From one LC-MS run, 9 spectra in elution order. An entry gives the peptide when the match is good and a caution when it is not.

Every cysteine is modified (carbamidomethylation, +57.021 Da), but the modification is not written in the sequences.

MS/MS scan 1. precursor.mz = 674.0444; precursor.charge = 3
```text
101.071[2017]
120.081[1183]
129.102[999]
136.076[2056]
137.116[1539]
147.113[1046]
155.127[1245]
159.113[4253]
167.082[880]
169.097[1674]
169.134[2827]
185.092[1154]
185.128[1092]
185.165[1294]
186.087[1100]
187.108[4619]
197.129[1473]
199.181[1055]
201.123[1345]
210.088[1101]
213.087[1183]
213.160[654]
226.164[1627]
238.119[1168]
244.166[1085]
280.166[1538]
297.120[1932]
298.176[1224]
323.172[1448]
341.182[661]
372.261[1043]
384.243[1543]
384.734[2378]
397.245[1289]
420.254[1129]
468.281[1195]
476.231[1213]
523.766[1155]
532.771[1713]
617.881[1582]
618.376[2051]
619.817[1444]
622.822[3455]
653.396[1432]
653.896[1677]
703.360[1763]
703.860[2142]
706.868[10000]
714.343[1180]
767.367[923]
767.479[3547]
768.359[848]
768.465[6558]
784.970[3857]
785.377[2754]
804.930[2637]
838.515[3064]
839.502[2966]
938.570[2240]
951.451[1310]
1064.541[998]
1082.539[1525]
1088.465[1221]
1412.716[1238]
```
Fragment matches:
768.47	y7+
839.50	y8+
785.38	b8+
384.73	y7++
938.57	y9+
618.38	y12++
101.07	a1+
297.12	b3-NH3+
653.90	y13++
280.17	PSL-H2O internal
1082.54	b11+
951.45	b10-H2O+
397.25	PSLV internal
298.18	PSL internal
468.28	PSLVA internal
714.34	b7+
420.25	y8++
186.09	b2+
244.17	y2+
147.11	y1+
372.26	y3+
129.10	y1-H2O+
1064.54	b11-H2O+
767.37	b8-H2O+
768.36	b8-NH3+
341.18	N[Deamidated]KP internal
Top candidate: QGQETAVAPSLVAPALN[Deamidated]KPK
Chance of being right: 0.90
Next best: n/a
Monoisotopic mass: 2019.1001 Da

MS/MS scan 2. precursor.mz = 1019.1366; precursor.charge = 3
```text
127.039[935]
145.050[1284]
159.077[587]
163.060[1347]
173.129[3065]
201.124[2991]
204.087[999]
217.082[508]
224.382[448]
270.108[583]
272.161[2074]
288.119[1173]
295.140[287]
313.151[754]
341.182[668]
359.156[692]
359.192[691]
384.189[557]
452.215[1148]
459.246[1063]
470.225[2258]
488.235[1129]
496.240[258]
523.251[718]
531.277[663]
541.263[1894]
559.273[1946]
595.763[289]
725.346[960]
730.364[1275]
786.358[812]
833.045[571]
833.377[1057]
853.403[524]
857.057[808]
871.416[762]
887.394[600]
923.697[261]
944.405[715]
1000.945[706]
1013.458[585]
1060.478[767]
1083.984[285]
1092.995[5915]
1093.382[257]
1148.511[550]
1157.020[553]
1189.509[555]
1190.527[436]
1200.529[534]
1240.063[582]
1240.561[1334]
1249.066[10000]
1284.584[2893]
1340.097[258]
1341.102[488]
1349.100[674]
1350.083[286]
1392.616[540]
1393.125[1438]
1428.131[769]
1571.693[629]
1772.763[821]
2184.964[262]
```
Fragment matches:
1249.07	y24++
1093.00	y21++
173.13	a2+
201.12	b2+
1284.58	y25++
470.23	b5-H2O+
272.16	b3+
559.27	b6+
541.26	b6-H2O+
1393.13	y27++ iso1
1240.56	y24-NH3++
730.36	y6+
288.12	ASE internal
488.24	b5+
459.25	y3+
725.35	b8-H2O+
1772.76	y17+
786.36	y14++
1428.13	y28++
1060.48	y9+
871.42	b9+
313.15	PSQ internal
944.41	y18++
1000.95	y19++
359.16	ASEA internal
359.19	b4+
1349.10	y26++
341.18	b4-H2O+
531.28	a6+
1571.69	y14+
159.08	AS internal
1013.46	parent-NH3+++
270.11	ASE-H2O internal
1240.06	y24-H2O++
384.19	APSQ internal
1189.51	y10+
1157.02	y22++
1148.51	y22-NH3++
1392.62	y27++
1200.53	y23++
853.40	b9-H2O+
217.08	SE internal
295.14	PSQ-H2O internal
1083.98	y21-H2O++
2184.96	y21+
1340.10	y26-H2O++
Top candidate: SLASEAPSQPSLN[Deamidated]GGSPEGVESQDGVDHFR
Chance of being right: 0.99
Next best: n/a
Monoisotopic mass: 3054.3803 Da

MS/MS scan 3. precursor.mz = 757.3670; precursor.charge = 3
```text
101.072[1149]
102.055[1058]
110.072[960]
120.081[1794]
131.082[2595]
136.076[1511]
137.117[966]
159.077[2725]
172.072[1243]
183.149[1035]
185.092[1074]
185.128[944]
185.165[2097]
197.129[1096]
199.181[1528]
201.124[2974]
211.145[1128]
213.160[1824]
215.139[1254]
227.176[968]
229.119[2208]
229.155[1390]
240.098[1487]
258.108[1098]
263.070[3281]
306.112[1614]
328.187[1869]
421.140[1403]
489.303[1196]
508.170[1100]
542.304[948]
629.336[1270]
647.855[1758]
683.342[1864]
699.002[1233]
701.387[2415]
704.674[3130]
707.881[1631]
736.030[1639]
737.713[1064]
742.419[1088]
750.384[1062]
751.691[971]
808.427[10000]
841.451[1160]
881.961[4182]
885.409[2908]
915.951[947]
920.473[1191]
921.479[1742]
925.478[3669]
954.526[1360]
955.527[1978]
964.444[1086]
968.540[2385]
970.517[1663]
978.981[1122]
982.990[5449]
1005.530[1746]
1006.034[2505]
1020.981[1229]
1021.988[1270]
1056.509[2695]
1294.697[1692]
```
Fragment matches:
808.43	y15++
982.99	y18++
881.96	y16++
925.48	y17++
263.07	M[Oxidation]D internal
704.67	y19+++
201.12	DL-CO internal
159.08	b2+
1056.51	y19++
131.08	a2+
701.39	y6+
968.54	y9+
229.12	DL internal
120.08	Imm-F
647.86	y12++
1294.70	y12+
736.03	parent-CH4SO+++
306.11	b3+
421.14	b4+
489.30	y4+
101.07	Imm-Q
211.15	LP internal
508.17	b5+
185.09	PS internal
183.15	LP-CO internal
751.69	parent-NH3+++
110.07	Imm-H
Top candidate: SAM[Oxidation]DSFPSHPQTPGLPDLQTK
Chance of being right: 0.90
Next best: n/a
Monoisotopic mass: 2269.0685 Da

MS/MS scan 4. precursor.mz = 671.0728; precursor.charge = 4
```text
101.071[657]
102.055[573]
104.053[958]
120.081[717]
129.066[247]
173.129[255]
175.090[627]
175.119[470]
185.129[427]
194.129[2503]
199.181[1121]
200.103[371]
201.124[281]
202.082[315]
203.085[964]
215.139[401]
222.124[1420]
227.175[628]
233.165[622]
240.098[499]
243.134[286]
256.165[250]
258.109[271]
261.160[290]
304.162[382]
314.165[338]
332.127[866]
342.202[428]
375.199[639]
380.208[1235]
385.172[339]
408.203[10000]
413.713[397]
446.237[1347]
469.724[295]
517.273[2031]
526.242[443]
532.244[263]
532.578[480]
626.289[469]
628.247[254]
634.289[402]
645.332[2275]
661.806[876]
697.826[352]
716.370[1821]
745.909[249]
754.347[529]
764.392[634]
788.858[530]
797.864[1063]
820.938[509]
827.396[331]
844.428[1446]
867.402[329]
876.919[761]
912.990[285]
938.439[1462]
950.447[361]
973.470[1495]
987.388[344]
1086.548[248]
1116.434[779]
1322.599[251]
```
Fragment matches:
645.33	y6+
517.27	y5+
716.37	y7+
973.47	y9+
938.44	b9+
844.43	y8+
446.24	y4+
797.86	b16++
203.09	b2+
104.05	Imm-M
661.81	b13++
332.13	b3+
101.07	Imm-Q
375.20	y3+
175.09	a2+
102.06	Imm-E
788.86	b16-H2O++
754.35	b15++
240.10	EQ-H2O internal
175.12	y1+
626.29	b12++
215.14	EI-CO internal
413.71	y8-H2O++
304.16	y2+
200.10	QA internal
385.17	APSE internal
314.17	y6-H2O++
827.40	y8-NH3+
867.40	b8+
202.08	NS internal
469.72	b9++
243.13	EI internal
201.12	SL internal
258.11	EQ internal
173.13	SL-CO internal
1322.60	b13+
1086.55	y10+
Top candidate: MAEIGEHVAPSEAANSLEQAQAAAER via the M+1 peak
Chance of being right: 0.90
Next best: n/a
Monoisotopic mass: 2679.2559 Da

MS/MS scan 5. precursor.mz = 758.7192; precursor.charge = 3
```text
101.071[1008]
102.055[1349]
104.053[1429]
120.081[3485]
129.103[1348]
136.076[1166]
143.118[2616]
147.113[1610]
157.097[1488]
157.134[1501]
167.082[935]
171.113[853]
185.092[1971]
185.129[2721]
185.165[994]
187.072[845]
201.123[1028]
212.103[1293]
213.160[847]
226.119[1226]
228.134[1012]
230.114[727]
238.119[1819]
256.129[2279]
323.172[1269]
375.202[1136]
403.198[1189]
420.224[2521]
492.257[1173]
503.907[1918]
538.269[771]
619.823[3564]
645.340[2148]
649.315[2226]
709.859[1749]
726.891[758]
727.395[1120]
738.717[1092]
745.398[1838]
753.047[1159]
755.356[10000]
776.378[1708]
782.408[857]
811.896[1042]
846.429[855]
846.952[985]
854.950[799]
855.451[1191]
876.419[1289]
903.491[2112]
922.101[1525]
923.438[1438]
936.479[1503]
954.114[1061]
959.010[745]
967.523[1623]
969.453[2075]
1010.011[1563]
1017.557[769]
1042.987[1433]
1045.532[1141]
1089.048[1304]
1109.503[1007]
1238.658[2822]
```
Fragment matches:
619.82	y11++
120.08	Imm-F
256.13	b3+
185.09	b2+
238.12	b3-H2O+
147.11	y1+
1010.01	y17++
936.48	y16++
157.10	a2+
102.06	Imm-E
129.10	y1-H2O+
1089.05	y19++
855.45	y15++ iso1
403.20	b4+
136.08	Imm-Y
753.05	parent-NH3+++
1045.53	y18++
375.20	a4+
727.40	y13++ iso1
228.13	a3+
101.07	Imm-Q
167.08	b2-H2O+
782.41	y14-NH3++
846.43	y15-NH3++
854.95	y15++
726.89	y13++
Top candidate: PSAFYQQTLPNSHLTEEALK
Chance of being right: 0.90
Next best: n/a
Monoisotopic mass: 2273.1328 Da

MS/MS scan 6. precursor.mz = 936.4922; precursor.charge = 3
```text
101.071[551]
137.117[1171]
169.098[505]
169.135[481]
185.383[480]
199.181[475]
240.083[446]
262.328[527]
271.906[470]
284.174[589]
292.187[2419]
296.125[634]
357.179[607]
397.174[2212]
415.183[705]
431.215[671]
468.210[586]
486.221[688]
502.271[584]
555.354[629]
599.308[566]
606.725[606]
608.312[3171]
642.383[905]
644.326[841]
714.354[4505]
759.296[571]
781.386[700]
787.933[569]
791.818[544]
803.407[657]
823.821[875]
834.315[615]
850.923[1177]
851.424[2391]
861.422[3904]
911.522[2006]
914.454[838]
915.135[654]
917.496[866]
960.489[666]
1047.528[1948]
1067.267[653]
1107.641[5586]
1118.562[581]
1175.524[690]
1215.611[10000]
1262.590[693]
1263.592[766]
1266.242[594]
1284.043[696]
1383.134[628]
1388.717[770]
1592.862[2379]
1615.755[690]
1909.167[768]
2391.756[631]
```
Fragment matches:
1215.61	y12+
1107.64	b11+
714.35	y7+
861.42	y8+
608.31	y12++
851.42	y17++ iso1
1592.86	b16+
911.52	b9+
1047.53	y10+
850.92	y17++
642.38	b6+
415.18	PSET internal
486.22	PSETA internal
431.22	y8++
960.49	y9+
555.35	b5+
357.18	SPAT internal
502.27	PASVF internal
1118.56	y11+
787.93	b16-H2O++
599.31	y12-H2O++
101.07	Imm-Q
169.10	PA internal
Top candidate: KVEVVSPATPVPSETAPASVFPQN[Deamidated]GAAR
Chance of being right: 0.75
Next best: KVEVVSPATPVPSETAPASVFPQ[Deamidated]NGAAR (confidence 0.10)
The doubt is over which residue is modified.

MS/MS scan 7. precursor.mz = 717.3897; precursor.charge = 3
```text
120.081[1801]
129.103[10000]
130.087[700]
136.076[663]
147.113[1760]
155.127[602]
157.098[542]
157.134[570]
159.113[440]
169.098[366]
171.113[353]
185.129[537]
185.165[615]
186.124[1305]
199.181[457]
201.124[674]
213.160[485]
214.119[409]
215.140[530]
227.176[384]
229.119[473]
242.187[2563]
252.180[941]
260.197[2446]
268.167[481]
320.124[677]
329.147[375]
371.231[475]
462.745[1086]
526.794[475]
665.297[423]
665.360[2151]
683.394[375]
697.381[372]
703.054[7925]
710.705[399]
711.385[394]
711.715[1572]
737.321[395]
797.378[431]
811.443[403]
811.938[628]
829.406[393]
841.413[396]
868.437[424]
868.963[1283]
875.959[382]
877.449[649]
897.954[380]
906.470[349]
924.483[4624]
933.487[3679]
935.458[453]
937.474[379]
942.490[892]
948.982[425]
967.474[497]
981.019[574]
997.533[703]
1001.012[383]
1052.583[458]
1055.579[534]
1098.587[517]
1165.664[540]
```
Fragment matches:
129.10	a1+
924.48	y7+
933.49	y15++
242.19	y2-H2O+
260.20	y2+
665.36	y16+++
120.08	Imm-F
147.11	y1+
711.72	parent-NH3+++
868.96	y14++
462.75	y7++
997.53	y16++
130.09	y1-NH3+
201.12	TV internal
136.08	Imm-Y
185.17	VL-CO internal
157.10	b1+
1165.66	y9+
1098.59	b9+
213.16	VL internal
268.17	b2-NH3+
526.79	y8++
371.23	y3-H2O+
1052.58	y8+
665.30	PQFYE internal
711.39	parent-H2O+++
937.47	b15-NH3++
683.39	y11++
906.47	y7-H2O+
Top candidate: [Carbamyl]-LKEDQQTVLKPQFYEIK
Chance of being right: 0.99
Next best: n/a
Monoisotopic mass: 2149.1419 Da

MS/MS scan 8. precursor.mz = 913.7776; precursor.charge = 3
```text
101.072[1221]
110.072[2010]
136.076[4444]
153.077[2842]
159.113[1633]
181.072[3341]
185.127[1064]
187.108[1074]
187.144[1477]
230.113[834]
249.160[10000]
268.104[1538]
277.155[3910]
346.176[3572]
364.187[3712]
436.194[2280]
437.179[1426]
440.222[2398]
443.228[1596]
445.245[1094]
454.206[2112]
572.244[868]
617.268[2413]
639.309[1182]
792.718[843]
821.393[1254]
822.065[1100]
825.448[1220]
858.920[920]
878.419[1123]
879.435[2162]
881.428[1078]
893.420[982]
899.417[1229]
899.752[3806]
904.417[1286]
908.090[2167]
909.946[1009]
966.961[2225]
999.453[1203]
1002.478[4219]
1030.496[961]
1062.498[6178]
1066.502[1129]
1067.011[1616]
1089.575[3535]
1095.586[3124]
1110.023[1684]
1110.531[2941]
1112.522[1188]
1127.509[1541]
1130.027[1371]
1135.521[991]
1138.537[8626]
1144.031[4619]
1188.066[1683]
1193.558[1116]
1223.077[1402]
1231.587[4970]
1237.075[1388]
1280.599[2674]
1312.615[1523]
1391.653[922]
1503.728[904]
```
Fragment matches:
249.16	a2+
1138.54	y21++
1231.59	y23++
136.08	Imm-Y
1002.48	y18++
277.16	b2+
364.19	b3+
346.18	b3-H2O+
1110.53	y20++ iso1
966.96	y17++
1110.02	y20++
1188.07	y22++
159.11	SV-CO internal
1067.01	y19++ iso1
1223.08	y23-NH3++
1130.03	y21-NH3++
821.39	y23+++
101.07	Imm-Q
1066.50	y19++
445.25	b4-H2O+
187.11	SV internal
858.92	y15++
1503.73	y13+
Top candidate: YISVGSQADTNVIDLTGDDKDDLQR via the M+1 peak
Chance of being right: 0.90
Next best: n/a
Monoisotopic mass: 2737.3042 Da

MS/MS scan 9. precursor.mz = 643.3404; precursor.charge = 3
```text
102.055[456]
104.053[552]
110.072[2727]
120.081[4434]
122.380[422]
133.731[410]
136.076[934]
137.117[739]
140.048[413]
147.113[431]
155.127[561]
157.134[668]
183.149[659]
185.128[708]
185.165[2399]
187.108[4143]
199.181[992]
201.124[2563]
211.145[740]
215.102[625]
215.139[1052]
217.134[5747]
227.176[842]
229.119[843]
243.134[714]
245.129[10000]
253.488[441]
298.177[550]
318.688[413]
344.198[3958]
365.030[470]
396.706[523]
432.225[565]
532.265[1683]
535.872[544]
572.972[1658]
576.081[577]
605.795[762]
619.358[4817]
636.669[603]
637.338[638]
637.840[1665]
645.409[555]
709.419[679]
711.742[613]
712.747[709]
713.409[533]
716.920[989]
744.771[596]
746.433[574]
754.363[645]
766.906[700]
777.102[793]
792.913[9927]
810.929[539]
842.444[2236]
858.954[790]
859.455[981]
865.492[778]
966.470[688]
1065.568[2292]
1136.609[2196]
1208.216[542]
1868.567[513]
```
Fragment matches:
245.13	b2+
792.91	y14++
217.13	a2+
619.36	y5+
120.08	Imm-F
187.11	N[Deamidated]V-CO internal
344.20	b3+
110.07	Imm-H
1065.57	y9+
842.44	y15++
1136.61	y10+
532.27	b10++
865.49	y7+
605.80	b11++
637.34	y11++
215.10	N[Deamidated]V internal
432.23	b8++
396.71	b7++
102.06	Imm-E
Top candidate: PFVPN[Deamidated]VHAAEFVPSFLR
Chance of being right: 0.99
Next best: n/a
Monoisotopic mass: 1926.9992 Da

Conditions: This one is from Homo sapiens. Experimental condition: material: cells; strain: 143B.TK- and its rho0 derivative (mixed); method: SILAC labelling, Q Exactive; silac mix: rho0 cells versus parental 143B.TK- cells. The digestion used trypsin. Fragmentation by HCD.